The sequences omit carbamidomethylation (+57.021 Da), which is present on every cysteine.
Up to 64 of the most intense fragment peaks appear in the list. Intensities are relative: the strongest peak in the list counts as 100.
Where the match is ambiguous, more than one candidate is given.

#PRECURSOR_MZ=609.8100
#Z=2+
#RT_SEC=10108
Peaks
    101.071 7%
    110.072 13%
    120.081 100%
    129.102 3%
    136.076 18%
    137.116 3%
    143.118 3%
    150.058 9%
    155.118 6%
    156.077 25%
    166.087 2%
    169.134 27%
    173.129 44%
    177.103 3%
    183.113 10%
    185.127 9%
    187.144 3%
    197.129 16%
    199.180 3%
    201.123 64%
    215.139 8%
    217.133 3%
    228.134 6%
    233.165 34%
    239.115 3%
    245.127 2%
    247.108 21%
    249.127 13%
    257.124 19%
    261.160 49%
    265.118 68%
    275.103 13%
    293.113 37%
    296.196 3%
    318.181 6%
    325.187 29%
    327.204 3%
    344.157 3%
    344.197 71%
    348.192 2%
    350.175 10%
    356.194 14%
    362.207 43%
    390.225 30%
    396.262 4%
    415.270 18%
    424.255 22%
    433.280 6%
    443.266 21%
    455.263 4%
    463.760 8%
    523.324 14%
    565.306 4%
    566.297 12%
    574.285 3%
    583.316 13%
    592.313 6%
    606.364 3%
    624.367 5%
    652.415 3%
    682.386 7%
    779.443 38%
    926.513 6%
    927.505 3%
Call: EYFPVQVVTH (near certain, 99%)
Molecular formula: C58H83N13O16
Bond coverage: 8 of 9
Organism: Homo sapiens
Neutral mass: 1217.605 Da
Order not fixed by the main ion series: E1-Y2
Marked peaks: immonium Q = 101.07; immonium H = 110.07; immonium F = 120.08; immonium Y = 136.08; y1 = 156.08; internal-PV-CO = 169.13; internal-VT-CO = 173.13; internal-VT-H2O = 183.11; internal-PV = 197.13; internal-VT = 201.12; internal-FP-CO = 217.13; internal-VQ = 228.13; y2-H2O = 239.12; internal-FP = 245.13; y2 = 257.12; a2 = 265.12; b2-H2O = 275.10; b2 = 293.11; internal-PVQ = 325.19; internal-VQV = 327.20; internal-FPV = 344.20; y3 = 356.19; y7(2+) = 390.23; internal-PVQV = 424.26; y4 = 455.26; y8(2+) = 463.76; internal-PVQVV = 523.32; y5-H2O = 565.31; y5-NH3 = 566.30; y5 = 583.32; y6 = 682.39; y7 = 779.44; y8 = 926.51

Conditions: Material from Homo sapiens was analysed. Experimental condition: material: formalin-fixed paraffin-embedded tumor tissue; clinical group: diffuse large B-cell lymphoma; mixed: patient tumor and super-SILAC cell line standard; extract: tryptic peptides, strong anion exchange fractionation. How were the ions fragmented? By HCD.